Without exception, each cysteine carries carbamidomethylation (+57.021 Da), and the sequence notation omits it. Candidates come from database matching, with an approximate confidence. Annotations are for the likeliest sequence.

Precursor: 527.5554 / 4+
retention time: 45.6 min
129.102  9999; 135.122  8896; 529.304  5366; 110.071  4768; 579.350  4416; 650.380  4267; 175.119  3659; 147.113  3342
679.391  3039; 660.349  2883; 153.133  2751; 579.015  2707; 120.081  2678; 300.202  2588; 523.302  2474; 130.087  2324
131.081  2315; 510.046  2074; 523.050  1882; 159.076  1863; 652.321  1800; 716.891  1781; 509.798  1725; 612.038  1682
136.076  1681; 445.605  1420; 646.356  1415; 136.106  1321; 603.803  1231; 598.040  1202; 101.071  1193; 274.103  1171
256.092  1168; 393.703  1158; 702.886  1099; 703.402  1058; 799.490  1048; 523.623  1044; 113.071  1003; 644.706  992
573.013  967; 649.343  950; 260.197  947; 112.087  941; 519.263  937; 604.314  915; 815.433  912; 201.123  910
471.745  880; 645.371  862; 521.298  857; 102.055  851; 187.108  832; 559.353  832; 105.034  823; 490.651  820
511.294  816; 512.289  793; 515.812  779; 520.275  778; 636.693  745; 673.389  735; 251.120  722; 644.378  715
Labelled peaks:
ion	m/z
y1 +K	147.113
y2 +I	260.197
y5 +GKN	559.353
y14++	799.490
y15+++ +H	579.015
y16+++ +V	612.038
y17+++ +D	650.380
y18+++ +S	679.391
y18++++	509.798
b2 +AS	159.076
b3 +D	274.103
b12++	646.356
y1-H2O	129.102
y1-NH3	130.087
b3-H2O	256.092
a2	131.081
parent-H2O++++	523.050
parent-NH3++++	523.302
imm(E)	102.055
imm(H)	110.071
imm(R-NH3)	112.087
y18++++ isotope	510.046
y15+++ isotope	579.350
Peptide matches:
* ASDVHEVRKVLGEKGKNIK	99%
Molecular formula: C91H159N29O28 | Theoretical neutral mass: 2106.1909 Da | Precursor mass error: +0.7 ppm | Bonds covered: 9 of 18 | Protein match: Pyruvate kinase PKM (PKM, P14618) | Protein's organism: Homo sapiens

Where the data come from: Organism of origin: Homo sapiens. Proteins were cut into peptides with trypsin. Method used for fragmentation: HCD.